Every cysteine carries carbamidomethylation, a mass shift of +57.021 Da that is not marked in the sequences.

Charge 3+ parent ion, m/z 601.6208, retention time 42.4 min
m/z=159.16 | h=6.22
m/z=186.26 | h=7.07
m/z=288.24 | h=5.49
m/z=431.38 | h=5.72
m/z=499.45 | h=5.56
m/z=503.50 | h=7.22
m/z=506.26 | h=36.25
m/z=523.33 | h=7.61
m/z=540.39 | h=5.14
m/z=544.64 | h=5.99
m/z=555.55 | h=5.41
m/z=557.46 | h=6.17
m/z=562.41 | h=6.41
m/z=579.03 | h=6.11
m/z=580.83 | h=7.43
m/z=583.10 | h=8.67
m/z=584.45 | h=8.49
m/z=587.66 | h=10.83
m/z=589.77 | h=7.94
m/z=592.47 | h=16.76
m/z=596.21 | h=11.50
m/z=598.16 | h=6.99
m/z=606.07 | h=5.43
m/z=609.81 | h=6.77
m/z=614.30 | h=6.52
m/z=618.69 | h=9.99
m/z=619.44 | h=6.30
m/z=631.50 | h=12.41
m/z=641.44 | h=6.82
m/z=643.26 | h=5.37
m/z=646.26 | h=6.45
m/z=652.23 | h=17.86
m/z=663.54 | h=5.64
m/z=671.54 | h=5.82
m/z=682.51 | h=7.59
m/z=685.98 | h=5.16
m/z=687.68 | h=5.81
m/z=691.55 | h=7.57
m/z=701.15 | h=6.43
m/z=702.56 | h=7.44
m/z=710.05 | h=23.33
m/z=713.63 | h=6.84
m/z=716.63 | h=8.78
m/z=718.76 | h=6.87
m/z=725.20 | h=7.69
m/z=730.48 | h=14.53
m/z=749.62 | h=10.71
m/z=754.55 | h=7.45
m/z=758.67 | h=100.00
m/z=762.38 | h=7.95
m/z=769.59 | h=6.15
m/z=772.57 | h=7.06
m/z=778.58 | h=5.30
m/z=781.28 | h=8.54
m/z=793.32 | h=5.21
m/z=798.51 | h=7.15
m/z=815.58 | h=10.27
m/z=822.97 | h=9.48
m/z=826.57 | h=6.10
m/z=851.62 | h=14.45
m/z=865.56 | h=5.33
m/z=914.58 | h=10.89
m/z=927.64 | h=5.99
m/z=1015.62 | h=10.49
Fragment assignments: 587.66 is y10++, 652.23 is y11++, 710.05 is y12++, 506.26 is y13+++, 822.97 is y14++, 851.62 is y15++, 159.16 is b2, 749.62 is b14-H2O++ or y13-H2O++
Peptide: TGEPDEEEGTLRNSIR
Certainty: 0.90
Alternative assignments: nothing close
Intensity explained: 20% | Bond coverage: 6 of 15 | Source protein: FXYD domain-containing ion transport regulator (LOC110090913, A0A6J0VC83) | Location: 73-88 | Measured neutral mass: 1801.841 Da

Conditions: Taxonomy: Pogona vitticeps. Digestion of the proteins employed trypsin. Acquisition instrument: Orbitrap Fusion Lumos. Fragment m/z values are accurate only to about 0.5.